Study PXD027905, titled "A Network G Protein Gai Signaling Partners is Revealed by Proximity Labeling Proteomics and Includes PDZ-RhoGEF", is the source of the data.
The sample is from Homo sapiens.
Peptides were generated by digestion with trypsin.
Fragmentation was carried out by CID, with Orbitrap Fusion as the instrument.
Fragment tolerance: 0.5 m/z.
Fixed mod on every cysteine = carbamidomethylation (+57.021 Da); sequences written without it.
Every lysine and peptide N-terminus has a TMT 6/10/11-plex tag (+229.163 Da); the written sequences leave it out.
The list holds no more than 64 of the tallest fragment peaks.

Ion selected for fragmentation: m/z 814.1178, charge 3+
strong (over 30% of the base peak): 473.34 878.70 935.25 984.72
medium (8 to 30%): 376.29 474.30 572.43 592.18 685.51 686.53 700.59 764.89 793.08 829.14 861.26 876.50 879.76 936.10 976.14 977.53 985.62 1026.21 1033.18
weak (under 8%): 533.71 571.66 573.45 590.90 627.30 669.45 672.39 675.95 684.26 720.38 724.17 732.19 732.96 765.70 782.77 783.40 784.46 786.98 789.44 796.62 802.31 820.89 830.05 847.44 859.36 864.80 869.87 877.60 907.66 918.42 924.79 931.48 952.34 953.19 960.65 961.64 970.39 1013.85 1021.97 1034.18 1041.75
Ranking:
#1 FYVAHNQFYEQVLVPK [confident, 99%]
Modifications: only the fixed ones
Molecular formula: C112[13C]8H176N24[15N]2O28
Precursor mass error: -1.7 ppm
Protein: Threonylcarbamoyladenosine tRNA methylthiotransferase (CDKAL1, Q5VV42)
Position in protein: 451-466
Protein's organism: Homo sapiens
Neutral mass: 2439.332 Da
Order not fixed by the main ion series: F1-H5, N6-Y9
Labelled peaks:
984.72,b14++
473.34,y2
935.25,b13++
878.70,b12++
685.51,y4
829.14,b11++
376.29,y1
474.30,y2 isotope
572.43,y3
764.89,b10++
686.53,y4 isotope
700.59,b9++
784.46,y5
1041.75,y7
573.45,y3 isotope
847.44,b5